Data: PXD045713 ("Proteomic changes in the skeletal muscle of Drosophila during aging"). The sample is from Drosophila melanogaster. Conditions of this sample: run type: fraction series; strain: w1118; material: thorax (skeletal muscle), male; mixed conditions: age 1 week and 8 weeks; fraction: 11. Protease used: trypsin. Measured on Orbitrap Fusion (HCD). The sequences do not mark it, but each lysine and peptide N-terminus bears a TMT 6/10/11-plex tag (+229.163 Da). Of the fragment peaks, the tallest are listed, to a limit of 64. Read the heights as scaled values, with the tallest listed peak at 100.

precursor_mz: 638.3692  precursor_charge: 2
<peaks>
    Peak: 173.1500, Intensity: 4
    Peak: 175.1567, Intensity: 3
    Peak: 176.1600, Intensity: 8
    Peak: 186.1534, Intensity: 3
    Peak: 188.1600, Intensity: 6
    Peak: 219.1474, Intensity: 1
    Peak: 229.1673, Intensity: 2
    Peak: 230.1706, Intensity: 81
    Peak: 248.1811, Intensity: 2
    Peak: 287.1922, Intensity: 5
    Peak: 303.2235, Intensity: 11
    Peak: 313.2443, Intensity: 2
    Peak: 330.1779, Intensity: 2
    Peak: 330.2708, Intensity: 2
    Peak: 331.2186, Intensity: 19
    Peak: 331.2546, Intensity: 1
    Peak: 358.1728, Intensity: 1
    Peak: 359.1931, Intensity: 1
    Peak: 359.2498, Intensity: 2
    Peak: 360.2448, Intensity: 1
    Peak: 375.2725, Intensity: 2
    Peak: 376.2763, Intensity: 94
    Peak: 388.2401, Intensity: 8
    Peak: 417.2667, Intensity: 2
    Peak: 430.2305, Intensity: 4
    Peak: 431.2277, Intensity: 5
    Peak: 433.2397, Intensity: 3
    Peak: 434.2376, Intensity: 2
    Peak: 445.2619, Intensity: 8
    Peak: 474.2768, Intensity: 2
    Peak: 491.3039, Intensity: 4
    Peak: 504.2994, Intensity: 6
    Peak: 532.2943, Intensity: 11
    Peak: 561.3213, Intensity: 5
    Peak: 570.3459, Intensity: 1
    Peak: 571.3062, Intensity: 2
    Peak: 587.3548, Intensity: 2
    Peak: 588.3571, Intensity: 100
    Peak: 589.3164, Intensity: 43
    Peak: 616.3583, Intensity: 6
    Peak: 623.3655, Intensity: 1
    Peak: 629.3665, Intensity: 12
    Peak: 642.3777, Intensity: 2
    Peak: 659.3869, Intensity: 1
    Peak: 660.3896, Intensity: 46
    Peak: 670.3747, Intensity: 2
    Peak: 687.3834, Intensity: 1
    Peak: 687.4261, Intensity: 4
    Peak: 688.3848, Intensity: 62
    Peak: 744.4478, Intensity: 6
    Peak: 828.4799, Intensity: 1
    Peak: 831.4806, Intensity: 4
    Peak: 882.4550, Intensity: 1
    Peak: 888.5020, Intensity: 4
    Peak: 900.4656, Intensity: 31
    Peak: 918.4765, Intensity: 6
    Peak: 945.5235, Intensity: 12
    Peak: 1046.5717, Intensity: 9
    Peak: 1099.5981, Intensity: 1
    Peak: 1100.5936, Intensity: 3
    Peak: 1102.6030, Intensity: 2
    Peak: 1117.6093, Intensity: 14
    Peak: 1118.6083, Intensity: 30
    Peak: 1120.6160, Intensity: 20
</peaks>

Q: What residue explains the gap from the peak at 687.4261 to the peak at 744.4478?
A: A difference of 57.0217 is observed; it matches glycine (G), residue mass 57.0215.

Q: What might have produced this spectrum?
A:
1. TGGSGVPDK (99%)

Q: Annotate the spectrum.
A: 230.1706 whole tag, 303.2235 a1, 331.2186 b1, 359.2498 y1-NH3, 360.2448 a2, 376.2763 y1, 388.2401 b2, 417.2667 a3, 445.2619 b3, 474.2768 y2-NH3, 491.3039 y2, 504.2994 a4, 532.2943 b4, 561.3213 a5, 570.3459 y3-H2O, 571.3062 b5-H2O, 588.3571 y3, 589.3164 b5, 629.3665 p-H2O++, 660.3896 a6, 670.3747 b6-H2O, 687.4261 y4, 688.3848 b6, 744.4478 y5, 831.4806 y6, 882.4550 b8-H2O, 888.5020 y7, 900.4656 b8, 945.5235 y8

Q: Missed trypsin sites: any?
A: Count: 0.

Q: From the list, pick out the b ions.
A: b1, b2, b3, b4, b5, b6 and b8.